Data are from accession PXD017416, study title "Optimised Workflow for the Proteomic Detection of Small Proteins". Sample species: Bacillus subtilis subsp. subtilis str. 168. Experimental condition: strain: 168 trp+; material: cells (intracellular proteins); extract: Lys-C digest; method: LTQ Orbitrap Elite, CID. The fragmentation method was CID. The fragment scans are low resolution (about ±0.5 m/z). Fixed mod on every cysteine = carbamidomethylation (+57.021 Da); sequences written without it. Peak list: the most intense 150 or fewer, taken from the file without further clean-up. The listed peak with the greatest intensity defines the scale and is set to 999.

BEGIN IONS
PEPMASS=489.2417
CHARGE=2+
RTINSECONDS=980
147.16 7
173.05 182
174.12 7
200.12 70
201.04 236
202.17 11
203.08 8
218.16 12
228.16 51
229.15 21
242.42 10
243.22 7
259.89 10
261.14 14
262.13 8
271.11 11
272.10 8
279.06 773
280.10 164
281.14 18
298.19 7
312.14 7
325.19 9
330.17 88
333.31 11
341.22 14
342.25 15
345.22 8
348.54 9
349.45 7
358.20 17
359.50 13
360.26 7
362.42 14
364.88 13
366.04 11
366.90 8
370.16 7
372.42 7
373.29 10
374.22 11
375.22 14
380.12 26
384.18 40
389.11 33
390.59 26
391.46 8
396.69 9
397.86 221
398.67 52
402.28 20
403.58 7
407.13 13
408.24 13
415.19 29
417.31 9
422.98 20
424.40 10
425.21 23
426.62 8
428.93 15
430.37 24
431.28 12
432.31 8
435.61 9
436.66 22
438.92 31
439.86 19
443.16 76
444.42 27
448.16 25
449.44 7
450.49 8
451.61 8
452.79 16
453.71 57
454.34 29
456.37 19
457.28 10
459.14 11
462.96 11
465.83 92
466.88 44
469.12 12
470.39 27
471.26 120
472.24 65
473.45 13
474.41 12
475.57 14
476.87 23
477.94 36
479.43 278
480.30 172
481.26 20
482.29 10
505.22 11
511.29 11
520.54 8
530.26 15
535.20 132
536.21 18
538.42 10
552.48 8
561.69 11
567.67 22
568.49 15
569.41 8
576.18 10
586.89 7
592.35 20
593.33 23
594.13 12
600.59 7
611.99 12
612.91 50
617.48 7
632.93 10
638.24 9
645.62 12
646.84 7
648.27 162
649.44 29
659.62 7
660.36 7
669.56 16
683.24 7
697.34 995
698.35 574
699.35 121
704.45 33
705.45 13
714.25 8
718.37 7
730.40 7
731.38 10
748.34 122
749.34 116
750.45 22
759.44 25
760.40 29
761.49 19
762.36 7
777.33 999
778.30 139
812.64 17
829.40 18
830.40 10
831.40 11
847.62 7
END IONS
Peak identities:
  448.16 y4
  535.20 y5 +S
  648.27 y6 +I
  777.33 y7 +E
  389.11 y7 2+
  201.04 b2 +TV
  330.17 b3 +E
  443.16 b4 +I
  200.12 y2-H2O
  425.21 b4-H2O
  173.05 a2
  415.19 a4
  536.21 y5 M+1
  649.44 y6 M+1
  778.30 y7 M+1
Proposed peptides:
  TVEISDDAK - 99%
PTMs: none
Calculated monoisotopic mass: 976.4713 Da
Intensity explained: 28%
Cleavages seen: 4 of 8
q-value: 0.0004
Protein match: DNA-directed RNA polymerase subunit alpha (rpoA, P20429)
Organism: Bacillus subtilis
Measured neutral mass: 976.469 Da
Specificity: one end was not made by the enzyme
Residues whose order the peaks leave open: T1-V2, D6-K9